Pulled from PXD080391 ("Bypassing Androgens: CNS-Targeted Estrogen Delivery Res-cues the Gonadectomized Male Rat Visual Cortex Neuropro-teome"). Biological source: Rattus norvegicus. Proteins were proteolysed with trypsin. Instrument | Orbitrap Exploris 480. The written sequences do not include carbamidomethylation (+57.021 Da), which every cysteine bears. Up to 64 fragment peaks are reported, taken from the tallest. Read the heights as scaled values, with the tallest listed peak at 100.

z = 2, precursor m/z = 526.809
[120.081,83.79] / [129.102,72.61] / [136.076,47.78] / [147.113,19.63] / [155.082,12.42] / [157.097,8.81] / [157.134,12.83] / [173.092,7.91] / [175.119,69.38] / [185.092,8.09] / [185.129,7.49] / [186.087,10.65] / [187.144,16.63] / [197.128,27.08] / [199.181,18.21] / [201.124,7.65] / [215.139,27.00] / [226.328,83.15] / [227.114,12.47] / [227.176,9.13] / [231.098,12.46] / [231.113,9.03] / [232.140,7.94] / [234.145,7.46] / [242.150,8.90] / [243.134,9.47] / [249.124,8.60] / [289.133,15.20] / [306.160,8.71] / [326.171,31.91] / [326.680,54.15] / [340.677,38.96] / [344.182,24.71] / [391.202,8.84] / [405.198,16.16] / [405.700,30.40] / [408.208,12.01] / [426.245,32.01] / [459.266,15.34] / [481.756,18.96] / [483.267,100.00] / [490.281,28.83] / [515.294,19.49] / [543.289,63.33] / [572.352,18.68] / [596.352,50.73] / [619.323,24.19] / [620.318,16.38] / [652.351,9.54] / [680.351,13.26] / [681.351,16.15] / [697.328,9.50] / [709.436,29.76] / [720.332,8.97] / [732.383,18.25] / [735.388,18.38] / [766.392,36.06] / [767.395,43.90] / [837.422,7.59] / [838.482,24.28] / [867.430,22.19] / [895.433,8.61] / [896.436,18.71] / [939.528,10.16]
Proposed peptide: LTELLGPPGR, 99%
Molecular formula: C47H81N13O14
Intensity explained: 29%
Bond coverage: 8 of 9
From protein: UMP-CMP kinase 2, mitochondrial (Cmpk2, D3ZC63)
Protein's organism: Rattus norvegicus
Observed mass: 1051.603 Da
Order taken from the database: none
Interpreted peaks:
175.119  y1
232.140  y2
426.245  y4
483.267  y5
596.352  y6
709.436  y7
838.482  y8
939.528  y9
215.139  b2
344.182  b3
197.128  b2-H2O
326.171  b3-H2O
187.144  a2
Apparently also in the isolation window: SRLGEHEFEALMR [z=3] - y2 306.160, y4 490.281, b5 543.289, y5 619.323, b6 680.351, y6 766.392, y7 895.433